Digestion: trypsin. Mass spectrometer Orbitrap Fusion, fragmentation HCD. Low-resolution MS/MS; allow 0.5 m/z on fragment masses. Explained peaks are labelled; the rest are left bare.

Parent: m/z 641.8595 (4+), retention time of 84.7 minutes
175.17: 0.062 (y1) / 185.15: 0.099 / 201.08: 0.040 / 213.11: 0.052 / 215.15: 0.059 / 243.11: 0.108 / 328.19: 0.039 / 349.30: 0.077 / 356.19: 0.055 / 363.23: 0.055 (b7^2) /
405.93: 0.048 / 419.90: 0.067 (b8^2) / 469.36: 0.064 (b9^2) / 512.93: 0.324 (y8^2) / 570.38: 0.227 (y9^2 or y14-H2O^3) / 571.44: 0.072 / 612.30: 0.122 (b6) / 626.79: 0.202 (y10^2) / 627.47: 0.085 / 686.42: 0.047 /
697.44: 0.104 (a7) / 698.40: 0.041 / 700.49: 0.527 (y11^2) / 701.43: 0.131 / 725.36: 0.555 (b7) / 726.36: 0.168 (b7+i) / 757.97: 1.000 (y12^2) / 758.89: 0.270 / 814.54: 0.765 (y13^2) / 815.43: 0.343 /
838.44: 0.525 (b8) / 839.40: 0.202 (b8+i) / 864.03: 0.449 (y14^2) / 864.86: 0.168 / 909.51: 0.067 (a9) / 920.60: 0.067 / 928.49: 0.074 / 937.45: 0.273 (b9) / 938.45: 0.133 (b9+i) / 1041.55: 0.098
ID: LRDLGGLIVIDFIDMTPVRHQR
How sure: 0.90
Modifications: none; Calculated monoisotopic mass: 2563.4057 Da; Explained intensity: 75%; Cleavages seen: 9 of 21; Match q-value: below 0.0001